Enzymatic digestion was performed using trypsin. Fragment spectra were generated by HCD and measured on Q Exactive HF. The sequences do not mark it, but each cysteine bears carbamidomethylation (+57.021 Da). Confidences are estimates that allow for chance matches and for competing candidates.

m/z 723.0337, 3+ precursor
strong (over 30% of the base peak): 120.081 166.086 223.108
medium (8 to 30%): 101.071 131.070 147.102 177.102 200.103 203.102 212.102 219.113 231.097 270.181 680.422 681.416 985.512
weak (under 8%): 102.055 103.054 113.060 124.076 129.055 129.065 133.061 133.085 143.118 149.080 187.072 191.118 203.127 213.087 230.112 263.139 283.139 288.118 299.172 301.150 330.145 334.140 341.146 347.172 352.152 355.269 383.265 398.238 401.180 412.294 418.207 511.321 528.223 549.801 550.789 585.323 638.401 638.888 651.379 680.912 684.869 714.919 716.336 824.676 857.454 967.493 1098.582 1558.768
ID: VGIIGAGTMGAGIAQAFAQTEGF 90%
Modified residues: none
Error: +0.6 ppm
Matched intensity: 68%
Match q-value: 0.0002
Termini: one end was not made by the enzyme
Residues the ladder does not order: V1-I3, G5-A6, G7-G10, A11-G12, I13-T20
Labelled peaks:
y1	166.086
y2	223.108
y3	352.152
b3	270.181
b4	383.265
b6	511.321
b10	857.454
b12	985.512
y3-H2O	334.140
b8-H2O	651.379
a4	355.269
int(GA)	129.065
int(EG)	187.072
int(AF-CO)	191.118
int(AQ)	200.103
int(TE-CO)	203.102
int(QT-H2O)	212.102
int(TE-H2O)	213.087
int(AF)	219.113
int(QT)	230.112
int(TE)	231.097
int(AQT-H2O)	283.139
int(TEG)	288.118
int(IGAG)	299.172
int(AQT)	301.150
int(QAF)	347.172
int(AQAF)	418.207
Q immonium	101.071
E immonium	102.055
F immonium	120.081